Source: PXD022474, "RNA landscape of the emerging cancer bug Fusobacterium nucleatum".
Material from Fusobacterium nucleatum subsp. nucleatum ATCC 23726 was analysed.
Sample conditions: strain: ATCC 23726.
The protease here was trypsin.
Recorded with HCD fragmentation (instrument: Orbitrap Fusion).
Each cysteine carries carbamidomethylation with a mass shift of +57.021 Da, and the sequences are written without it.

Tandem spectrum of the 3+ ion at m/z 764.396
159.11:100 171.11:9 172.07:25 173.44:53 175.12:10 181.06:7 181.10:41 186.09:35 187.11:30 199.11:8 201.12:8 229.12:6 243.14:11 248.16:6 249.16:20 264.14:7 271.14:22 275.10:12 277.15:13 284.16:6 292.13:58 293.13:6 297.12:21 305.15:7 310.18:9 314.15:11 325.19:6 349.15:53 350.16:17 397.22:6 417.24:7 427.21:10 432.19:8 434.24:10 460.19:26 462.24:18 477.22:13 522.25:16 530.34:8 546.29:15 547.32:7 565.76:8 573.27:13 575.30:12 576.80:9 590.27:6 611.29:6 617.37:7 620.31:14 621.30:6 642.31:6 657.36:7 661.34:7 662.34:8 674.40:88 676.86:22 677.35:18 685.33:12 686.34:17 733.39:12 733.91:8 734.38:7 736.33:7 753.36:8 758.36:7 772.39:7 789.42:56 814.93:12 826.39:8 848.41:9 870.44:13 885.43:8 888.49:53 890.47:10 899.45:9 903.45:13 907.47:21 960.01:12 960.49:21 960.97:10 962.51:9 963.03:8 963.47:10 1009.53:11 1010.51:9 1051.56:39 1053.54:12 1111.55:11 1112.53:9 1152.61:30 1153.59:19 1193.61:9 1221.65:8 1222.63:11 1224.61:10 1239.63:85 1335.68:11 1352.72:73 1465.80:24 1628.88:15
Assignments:
  159.11 a2
  674.40 y6
  1239.63 y11
  1352.72 y12
  292.13 int(YQ)
  789.42 y7
  888.49 y8
  349.15 int(YQG)
  1051.56 y9
  186.09 int(QG)
  187.11 b2
  1152.61 y10
  1465.80 y13
  676.86 y12++
  907.47 y16++
  249.16 int(YI-CO)
  462.24 int(GQYI)
  1628.88 y14
  620.31 y11++
  277.15 int(YI)
  870.44 y15-NH3++
  733.39 y13++
  814.93 y14++
  1222.63 b11-H2O
  314.15 int(QGQ)
  1335.68 y12-NH3
  576.80 y10++
  962.51 y17-H2O++
  201.12 int(LS)
  530.34 y4
  826.39 b7
  772.39 y7-NH3
  657.36 y6-NH3
  264.14 int(YQ-CO)
  617.37 y5
Sequence: SVYQGQYILSTYVDGSLNRK
Estimated confidence: very high, 99%
PTMs: none
Calculated monoisotopic mass: 2290.1594 Da
Intensity explained: 56%
Bond coverage: 13 of 19
Protein: Lipoprotein (HMPREF0397_1166, D5RD81)
Residues whose order the peaks leave open: S1-V2, Y3-Q4, G5-Q6, L17-K20